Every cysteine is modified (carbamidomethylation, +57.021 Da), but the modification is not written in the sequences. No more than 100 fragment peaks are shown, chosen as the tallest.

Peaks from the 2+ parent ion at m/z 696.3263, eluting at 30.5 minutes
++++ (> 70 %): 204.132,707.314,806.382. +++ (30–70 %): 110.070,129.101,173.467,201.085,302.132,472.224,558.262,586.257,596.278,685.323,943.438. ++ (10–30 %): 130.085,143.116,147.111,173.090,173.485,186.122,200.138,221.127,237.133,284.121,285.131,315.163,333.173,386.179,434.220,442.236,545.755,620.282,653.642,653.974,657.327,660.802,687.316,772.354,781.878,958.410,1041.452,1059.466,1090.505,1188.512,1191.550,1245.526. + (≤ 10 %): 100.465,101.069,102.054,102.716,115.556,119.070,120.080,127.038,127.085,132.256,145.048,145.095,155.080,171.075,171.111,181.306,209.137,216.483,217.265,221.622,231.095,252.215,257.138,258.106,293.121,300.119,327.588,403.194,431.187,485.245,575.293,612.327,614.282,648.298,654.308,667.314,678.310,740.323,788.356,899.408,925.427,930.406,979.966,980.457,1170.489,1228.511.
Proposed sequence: AETFHVSGETEGK (confidence 99%)
Mass error: +1.1 ppm | Bond coverage: 11 of 12 | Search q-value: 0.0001 | Protein match: Cadherin-17 (H4Q32_017559, A0ABQ8LZ38) | Location: 54-66 | Measured neutral mass: 1390.638 Da | Order not shown by the fragments: G8-E9
Marked peaks: imm(E) at 102.054, imm(H) at 110.070, imm(F) at 120.080, y1-H2O at 129.101, y1-NH3 at 130.085, y1 at 147.111, a2 at 173.090, y2-H2O at 186.122, b2 at 201.085, y2 at 204.132, internal HV-CO at 209.137, internal ET at 231.095, internal HV at 237.133, internal FH-CO at 257.138, b3-H2O at 284.121, internal FH at 285.131, b3 at 302.132, y3-H2O at 315.163, y3 at 333.173, internal TFH at 386.179, b4-H2O at 431.187, y4 at 434.220, y9++ at 472.224, internal TFHV at 485.245, y10++ at 545.755, a5 at 558.262, b5 at 586.257, y11++ at 596.278, y6 at 620.282, a6 at 657.327, y12++ at 660.802, b6-H2O at 667.314, b6 at 685.323, p-H2O++ at 687.316, y7 at 707.314, b7 at 772.354, y8 at 806.382, y9-H2O at 925.427, y9 at 943.438, b9 at 958.410, b10-H2O at 1041.452, b10 at 1059.466, y10 at 1090.505, b11-H2O at 1170.489, b11 at 1188.512, y11 at 1191.550, b12 at 1245.526

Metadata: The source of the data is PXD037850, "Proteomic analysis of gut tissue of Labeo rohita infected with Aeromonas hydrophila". The sample material stems from Labeo rohita. Sample conditions: material: intestine tissue; treatment: vehicle (PBS injection); time: 48 hours post infection. Enzyme: trypsin. Setup: Orbitrap Fusion, HCD.